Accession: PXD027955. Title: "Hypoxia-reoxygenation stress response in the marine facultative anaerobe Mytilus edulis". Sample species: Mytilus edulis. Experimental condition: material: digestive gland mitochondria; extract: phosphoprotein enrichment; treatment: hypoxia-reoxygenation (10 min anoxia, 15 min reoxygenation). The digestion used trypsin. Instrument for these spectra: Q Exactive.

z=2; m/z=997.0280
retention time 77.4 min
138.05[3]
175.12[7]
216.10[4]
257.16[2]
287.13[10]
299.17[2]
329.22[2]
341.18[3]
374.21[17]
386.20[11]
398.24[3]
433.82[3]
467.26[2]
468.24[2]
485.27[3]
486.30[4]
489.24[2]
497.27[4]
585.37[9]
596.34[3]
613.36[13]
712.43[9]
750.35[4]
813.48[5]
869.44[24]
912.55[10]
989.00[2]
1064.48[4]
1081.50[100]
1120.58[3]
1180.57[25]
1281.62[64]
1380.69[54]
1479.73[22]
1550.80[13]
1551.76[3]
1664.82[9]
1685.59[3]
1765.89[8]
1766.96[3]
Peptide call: KVTNAVVTVPAYFNDAQR (0.99)
Modified residues: none; Explained intensity: 86%; Bonds covered: 12 of 17; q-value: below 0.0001
Explained peaks:
175.12 y1
374.21 y3
489.24 y4
750.35 y6
1081.50 y9
1180.57 y10
1281.62 y11
1380.69 y12
1479.73 y13
1550.80 y14
1664.82 y15
1765.89 y16
329.22 b3
613.36 b6
712.43 b7
813.48 b8
912.55 b9
1064.48 y9-NH3
497.27 b5-NH3
596.34 b6-NH3
585.37 a6
216.10 int(TN)
287.13 int(TNA)
386.20 int(VTNA)